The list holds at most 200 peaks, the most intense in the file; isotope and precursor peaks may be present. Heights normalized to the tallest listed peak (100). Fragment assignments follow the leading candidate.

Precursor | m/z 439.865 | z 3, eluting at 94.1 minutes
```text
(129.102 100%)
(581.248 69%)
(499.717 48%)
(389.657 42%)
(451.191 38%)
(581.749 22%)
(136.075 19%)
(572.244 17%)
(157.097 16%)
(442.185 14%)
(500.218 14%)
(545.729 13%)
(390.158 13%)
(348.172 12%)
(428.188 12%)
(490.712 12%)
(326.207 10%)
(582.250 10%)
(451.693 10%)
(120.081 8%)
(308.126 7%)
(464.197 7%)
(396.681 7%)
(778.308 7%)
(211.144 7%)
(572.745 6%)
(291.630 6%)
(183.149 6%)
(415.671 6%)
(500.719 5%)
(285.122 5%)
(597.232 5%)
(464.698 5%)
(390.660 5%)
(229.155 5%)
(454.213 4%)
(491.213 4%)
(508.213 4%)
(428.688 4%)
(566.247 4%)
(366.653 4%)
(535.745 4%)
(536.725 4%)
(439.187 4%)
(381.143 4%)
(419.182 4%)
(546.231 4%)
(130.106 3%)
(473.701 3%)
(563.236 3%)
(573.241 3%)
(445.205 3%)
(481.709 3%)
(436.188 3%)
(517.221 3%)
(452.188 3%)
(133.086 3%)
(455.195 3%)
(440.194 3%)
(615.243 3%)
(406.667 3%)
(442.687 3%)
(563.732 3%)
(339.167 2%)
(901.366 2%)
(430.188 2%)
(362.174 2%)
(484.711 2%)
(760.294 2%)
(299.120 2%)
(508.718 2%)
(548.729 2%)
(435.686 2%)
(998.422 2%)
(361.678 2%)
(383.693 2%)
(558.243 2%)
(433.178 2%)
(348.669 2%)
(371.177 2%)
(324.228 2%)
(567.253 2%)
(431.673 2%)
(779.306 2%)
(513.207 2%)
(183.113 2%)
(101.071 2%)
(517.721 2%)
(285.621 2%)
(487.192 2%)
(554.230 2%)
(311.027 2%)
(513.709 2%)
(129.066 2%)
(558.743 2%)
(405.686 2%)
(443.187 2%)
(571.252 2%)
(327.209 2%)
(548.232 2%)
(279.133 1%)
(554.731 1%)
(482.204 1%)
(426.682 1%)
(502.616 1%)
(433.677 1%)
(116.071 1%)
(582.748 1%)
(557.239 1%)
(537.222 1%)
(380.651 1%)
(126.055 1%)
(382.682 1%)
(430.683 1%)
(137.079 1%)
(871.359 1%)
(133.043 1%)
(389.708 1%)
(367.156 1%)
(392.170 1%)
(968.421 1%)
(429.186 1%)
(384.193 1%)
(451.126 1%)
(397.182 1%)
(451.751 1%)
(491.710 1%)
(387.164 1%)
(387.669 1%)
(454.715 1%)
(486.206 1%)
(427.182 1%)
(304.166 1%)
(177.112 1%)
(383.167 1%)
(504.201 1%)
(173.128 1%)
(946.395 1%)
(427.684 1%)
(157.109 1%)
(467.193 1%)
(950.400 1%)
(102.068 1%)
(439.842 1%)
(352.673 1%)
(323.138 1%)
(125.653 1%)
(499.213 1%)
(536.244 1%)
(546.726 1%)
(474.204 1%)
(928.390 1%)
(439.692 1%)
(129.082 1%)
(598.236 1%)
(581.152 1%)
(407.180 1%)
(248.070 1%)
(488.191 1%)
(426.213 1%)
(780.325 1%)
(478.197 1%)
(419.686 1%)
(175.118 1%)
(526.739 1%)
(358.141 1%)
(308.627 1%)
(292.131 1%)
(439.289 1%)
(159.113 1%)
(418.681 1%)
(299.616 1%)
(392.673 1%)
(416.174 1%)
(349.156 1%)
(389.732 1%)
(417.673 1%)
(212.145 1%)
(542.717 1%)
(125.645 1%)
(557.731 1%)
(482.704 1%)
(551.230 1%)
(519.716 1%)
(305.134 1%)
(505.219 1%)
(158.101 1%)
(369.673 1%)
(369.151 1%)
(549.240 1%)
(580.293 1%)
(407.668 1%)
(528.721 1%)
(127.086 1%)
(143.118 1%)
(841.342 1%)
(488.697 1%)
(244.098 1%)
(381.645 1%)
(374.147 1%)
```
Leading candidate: unknown

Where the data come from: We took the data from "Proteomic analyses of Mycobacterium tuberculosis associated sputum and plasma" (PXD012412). The study covers Mycobacterium tuberculosis and Homo sapiens. The digest was prepared with trypsin. Note that the data were acquired on Q Exactive with HCD fragmentation.